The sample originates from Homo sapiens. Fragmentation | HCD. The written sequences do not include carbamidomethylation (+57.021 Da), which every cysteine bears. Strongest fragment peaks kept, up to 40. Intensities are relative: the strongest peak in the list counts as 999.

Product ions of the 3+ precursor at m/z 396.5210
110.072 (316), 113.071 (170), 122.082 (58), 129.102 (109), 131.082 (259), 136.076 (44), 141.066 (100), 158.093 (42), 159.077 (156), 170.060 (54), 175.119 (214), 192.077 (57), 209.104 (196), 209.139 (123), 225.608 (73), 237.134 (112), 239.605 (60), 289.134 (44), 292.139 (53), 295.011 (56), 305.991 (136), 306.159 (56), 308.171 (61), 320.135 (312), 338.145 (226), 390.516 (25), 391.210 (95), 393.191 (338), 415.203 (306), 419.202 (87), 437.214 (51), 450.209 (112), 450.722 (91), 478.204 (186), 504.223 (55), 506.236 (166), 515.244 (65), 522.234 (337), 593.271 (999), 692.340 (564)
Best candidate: GTEAHVAESMR
Confidence: near certain
Molecular formula: C47H78N16O18S
Calculated mass: 1186.5401 Da
Intensity explained: 83%
From protein: Suppressor of cytokine signaling 6 (SOCS6, O14544)
Species: Homo sapiens
Residues whose order the peaks leave open: G1-T2
Peak assignments: Imm-H = 110.07, a_2 = 131.08, b_2-H2O = 141.07, y_1-NH3 = 158.09, b_2 = 159.08, y_1 = 175.12, int(AH) = 209.10, int(HV-CO) = 209.14, int(HV) = 237.13, b_5-H2O²⁺ = 239.61, y_2-NH3 = 289.13, y_2 = 306.16, int(AHV) = 308.17, int(EAH-H2O) = 320.14, int(EAH) = 338.15, prec-H2O³⁺ = 390.52, y_3 = 393.19, y_7²⁺ = 415.20, int(EAHV) = 437.21, y_8²⁺ = 450.72, b_5-H2O = 478.20, y_4-H2O = 504.22, y_9-H2O²⁺ = 506.24, y_9²⁺ = 515.24, y_4 = 522.23, y_5 = 593.27, y_6 = 692.34